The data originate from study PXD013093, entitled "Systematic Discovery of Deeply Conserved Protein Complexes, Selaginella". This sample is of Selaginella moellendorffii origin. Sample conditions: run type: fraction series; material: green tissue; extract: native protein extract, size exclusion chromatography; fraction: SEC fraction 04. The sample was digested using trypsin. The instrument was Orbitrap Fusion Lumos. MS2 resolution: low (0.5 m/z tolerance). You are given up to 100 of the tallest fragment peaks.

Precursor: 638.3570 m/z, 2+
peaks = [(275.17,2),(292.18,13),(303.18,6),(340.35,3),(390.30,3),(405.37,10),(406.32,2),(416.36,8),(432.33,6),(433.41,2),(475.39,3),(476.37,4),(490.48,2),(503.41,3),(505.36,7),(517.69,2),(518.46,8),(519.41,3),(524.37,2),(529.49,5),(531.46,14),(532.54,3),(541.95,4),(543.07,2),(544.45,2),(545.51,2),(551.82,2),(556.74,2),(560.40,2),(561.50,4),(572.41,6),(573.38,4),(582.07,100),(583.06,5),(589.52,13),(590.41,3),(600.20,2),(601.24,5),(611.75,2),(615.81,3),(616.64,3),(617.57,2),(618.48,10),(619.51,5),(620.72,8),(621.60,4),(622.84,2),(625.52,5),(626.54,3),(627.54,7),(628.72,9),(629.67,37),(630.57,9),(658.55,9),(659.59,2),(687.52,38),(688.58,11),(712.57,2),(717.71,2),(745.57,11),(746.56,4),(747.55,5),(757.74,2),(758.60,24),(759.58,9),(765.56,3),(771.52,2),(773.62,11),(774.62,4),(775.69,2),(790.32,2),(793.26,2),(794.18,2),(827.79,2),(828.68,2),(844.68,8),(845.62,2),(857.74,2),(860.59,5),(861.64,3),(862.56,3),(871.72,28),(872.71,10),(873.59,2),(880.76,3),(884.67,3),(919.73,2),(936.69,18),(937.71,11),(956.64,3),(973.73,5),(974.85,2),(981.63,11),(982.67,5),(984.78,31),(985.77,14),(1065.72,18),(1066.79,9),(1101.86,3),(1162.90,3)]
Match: YQILAGVVEQR
Confidence in the match: confident
Modified residues: none | Precursor mass error: +0.9 ppm | Intensity explained: 48% | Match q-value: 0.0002
What each peak is:
mz,ion
275.17,b2-NH3+
292.18,b2+
405.37,b3+
406.32,b3+ 13C
432.33,y3+
433.41,y3+ 13C
490.48,a4+
518.46,b4+
519.41,b4+ 13C
531.46,y4+
532.54,y4+ 13C
561.50,a5+
572.41,b5-NH3+
589.52,b5+
590.41,b5+ 13C
618.48,a6+
629.67,p-H2O++
630.57,y5+
687.52,y6+
688.58,y6+ 13C
745.57,b7+
746.56,b7+ 13C
758.60,y7+
759.58,y7+ 13C
844.68,b8+
845.62,b8+ 13C
871.72,y8+
872.71,y8+ 13C
956.64,b9-NH3+
973.73,b9+
974.85,b9+ 13C
984.78,y9+
985.77,y9+ 13C
1101.86,b10+